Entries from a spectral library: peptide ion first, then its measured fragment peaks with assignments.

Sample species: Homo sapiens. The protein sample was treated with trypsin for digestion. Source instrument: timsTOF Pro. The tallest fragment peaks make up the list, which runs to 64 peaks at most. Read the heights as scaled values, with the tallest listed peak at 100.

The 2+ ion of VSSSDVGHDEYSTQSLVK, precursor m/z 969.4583
290.101	11 [internal SSD],
359.119	12,
359.158	13 [internal SDVG],
359.265	19 [y3],
373.098	11,
413.223	13,
446.296	14 [y4],
476.199	72 [b5],
496.207	13,
515.210	13,
524.219	20,
536.217	11,
547.270	11 [a6],
557.255	13 [b6-H2O],
575.258	32 [b6],
632.287	26 [b7],
675.408	19 [y6],
682.337	12 [y12^2+],
682.830	22,
689.249	14,
691.798	28,
725.814	17,
731.827	12,
731.857	18 [y13^2+],
731.870	11,
737.810	13 [b14-H2O^2+],
742.307	23,
742.407	13,
746.819	20 [b14^2+],
762.438	23 [y7],
769.349	51 [b8],
781.326	32 [b15-H2O^2+],
781.379	14,
788.359	20,
790.828	20,
812.345	15,
828.866	13,
832.891	13 [y15^2+],
833.899	19,
855.873	11,
876.418	13 [y16^2+],
877.409	14,
884.376	16 [b9],
885.381	19,
896.404	22 [b17^2+],
910.898	12,
916.999	16,
919.929	13 [y17^2+],
942.922	16,
948.346	14,
951.445	25,
960.445	65 [precursor-H2O^2+],
960.905	13,
960.951	100 [precursor-NH3^2+],
961.387	12,
985.418	14,
990.383	14,
1051.485	13,
1171.564	17,
1177.511	12,
1306.606	19,
1306.628	11 [y11],
1463.725	12,
1581.680	14
Match probability: 99%